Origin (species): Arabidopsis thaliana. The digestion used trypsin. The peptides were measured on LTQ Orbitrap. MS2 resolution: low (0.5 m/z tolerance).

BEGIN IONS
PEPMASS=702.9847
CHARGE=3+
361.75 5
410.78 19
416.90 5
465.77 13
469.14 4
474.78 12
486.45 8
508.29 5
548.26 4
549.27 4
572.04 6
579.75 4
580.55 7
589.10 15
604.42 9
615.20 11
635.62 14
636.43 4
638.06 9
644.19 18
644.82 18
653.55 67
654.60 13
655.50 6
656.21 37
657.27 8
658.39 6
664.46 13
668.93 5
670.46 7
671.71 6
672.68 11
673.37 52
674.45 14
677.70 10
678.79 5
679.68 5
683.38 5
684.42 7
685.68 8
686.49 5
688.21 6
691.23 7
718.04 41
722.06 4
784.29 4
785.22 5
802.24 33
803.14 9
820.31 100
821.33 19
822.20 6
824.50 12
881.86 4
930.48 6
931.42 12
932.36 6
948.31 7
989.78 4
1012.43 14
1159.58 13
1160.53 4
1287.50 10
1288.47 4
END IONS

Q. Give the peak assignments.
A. 361.75: y7-H3PO4 2+, 410.78: y7 2+, 474.78: y8 2+, 508.29: y4, 548.26: y9 2+, 604.42: y11-H3PO4 2+, 644.19: b12 2+ or y11-H2O 2+, 653.55: y11 2+, 656.21: b7-NH3, 657.27: b7-NH3 M+1, 668.93: y12-H3PO4 2+, 673.37: b7, 674.45: b7 M+1, 718.04: y12 2+, 784.29: b8-H2O, 785.22: b8-NH3, 802.24: b8, 803.14: b8 M+1, 820.31: y7, 821.33: y7 M+1, 824.50: y14 2+, 948.31: y8, 1012.43: b10, 1159.58: b11, 1160.53: b11 M+1, 1287.50: b12, 1288.47: b12 M+1

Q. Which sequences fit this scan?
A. GADSENVEPLFQPTNPS(ph)PK, 85% / GADSENVEPLFQPT(ph)NPSPK, 10%
The site of the modification is ambiguous.

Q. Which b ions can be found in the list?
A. b7, b8, b10, b11 and b12.